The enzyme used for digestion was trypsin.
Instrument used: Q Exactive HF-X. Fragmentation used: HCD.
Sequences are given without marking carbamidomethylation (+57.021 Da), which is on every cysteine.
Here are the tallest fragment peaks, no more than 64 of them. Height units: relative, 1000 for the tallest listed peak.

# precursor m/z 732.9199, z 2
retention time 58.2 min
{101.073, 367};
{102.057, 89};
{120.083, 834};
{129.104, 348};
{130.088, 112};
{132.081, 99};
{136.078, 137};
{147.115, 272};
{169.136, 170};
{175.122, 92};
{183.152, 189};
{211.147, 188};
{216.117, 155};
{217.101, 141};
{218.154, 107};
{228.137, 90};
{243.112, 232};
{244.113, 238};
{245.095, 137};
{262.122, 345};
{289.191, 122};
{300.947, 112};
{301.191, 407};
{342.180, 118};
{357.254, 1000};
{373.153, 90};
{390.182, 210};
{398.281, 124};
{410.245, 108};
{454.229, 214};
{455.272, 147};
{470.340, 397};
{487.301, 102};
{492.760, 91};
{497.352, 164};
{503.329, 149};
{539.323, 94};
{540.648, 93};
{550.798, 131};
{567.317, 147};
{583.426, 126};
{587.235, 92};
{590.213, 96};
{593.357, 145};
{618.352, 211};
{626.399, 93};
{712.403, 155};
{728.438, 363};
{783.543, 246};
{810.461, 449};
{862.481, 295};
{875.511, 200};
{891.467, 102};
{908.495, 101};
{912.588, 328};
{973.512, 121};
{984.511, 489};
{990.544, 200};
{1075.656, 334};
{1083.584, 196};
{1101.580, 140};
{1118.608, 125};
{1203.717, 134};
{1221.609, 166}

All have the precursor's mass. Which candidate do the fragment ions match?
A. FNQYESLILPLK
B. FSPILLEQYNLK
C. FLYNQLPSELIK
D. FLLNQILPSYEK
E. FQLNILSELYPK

A
Matches (b and y ions) = 10 for A, 1 for B, 1 for C, 1 for D and 1 for E.

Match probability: 0.99
Fragment ions: 147.115 y1 +K | 357.254 y3 +PL | 470.340 y4 +L | 583.426 y5 +I | 783.543 y7 +SL | 912.588 y8 +E | 1075.656 y9 +Y | 1203.717 y10 +Q | 262.122 b2 +FN | 390.182 b3 +Q | 129.104 y1-H2O | 130.088 y1-NH3 | 593.357 y10-H2O^2 | 244.113 b2-H2O | 245.095 b2-NH3 | 373.153 b3-NH3 | 101.073 imm Q | 102.057 imm E | 120.083 imm F | 136.078 imm Y